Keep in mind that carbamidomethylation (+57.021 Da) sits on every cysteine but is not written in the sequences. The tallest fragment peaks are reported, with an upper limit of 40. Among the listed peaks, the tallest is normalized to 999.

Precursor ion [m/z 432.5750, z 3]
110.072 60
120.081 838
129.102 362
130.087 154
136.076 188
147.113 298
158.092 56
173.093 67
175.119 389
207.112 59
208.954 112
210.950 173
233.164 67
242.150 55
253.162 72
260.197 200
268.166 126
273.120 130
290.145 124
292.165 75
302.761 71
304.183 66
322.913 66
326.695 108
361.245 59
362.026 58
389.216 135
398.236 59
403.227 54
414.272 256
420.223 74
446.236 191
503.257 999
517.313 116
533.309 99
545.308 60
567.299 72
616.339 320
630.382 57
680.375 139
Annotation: 503.26 (y5), 120.08 (F immonium), 175.12 (y1), 616.34 (y6), 446.24 (y4), 136.08 (Y immonium), 680.38 (b5), 389.22 (y3), 273.12 (y2-NH3), 290.15 (y2), 517.31 (internal-KQIF), 533.31 (b4), 292.17 (b2), 420.22 (b3), 158.09 (y1-NH3), 242.15 (internal-QI)
Top candidate: YKQIFLGGVDR, 0.98
PTMs: none
Error: -0.2 ppm
Explained intensity: 59%
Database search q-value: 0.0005
Order not fixed by the main ion series: Y1-K2

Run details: Species in the dataset: Mus musculus and Rattus norvegicus. For digestion, trypsin was used.